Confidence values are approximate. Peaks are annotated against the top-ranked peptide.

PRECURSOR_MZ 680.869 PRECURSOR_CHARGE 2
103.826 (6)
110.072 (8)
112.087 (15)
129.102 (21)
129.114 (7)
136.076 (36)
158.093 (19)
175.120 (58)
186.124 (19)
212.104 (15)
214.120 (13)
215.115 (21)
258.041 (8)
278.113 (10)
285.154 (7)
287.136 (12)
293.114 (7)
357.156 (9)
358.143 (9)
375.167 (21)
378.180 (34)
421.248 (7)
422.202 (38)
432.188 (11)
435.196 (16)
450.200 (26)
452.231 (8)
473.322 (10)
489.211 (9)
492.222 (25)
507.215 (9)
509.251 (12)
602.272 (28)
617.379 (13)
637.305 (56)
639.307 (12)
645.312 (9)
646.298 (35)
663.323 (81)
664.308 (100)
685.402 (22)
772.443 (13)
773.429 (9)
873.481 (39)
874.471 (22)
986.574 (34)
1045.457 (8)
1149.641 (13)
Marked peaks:
immonium R-NH3	112.09
y1-H2O	129.10
immonium R	129.11
immonium Y	136.08
b2	212.10
b3-H2O	357.16
b3-NH3	358.14
b3	375.17
y4	473.32
y6	685.40
y7	772.44
y8	873.48
y9	986.57
y10	1149.64
Top hit: NPYLTSPDGLRK, 0.99
Modified residues: none; Elemental formula: C60H97N17O19; Share of listed intensity explained: 26%; Backbone bonds with an ion: 6 of 11; Species: Saccharomyces cerevisiae; Residues the ladder does not order: N1-P2, P7-D8, G9-K12

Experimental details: This sample is of Saccharomyces cerevisiae origin. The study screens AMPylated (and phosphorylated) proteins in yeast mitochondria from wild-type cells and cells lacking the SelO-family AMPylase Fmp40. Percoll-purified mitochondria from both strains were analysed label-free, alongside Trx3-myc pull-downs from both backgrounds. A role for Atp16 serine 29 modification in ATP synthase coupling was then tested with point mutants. Sample conditions: material: mitochondria; genotype: wild type; method: Orbitrap Exploris 480, DDA positive mode. The proteins underwent trypsin digestion. MS/MS fragmentation: HCD.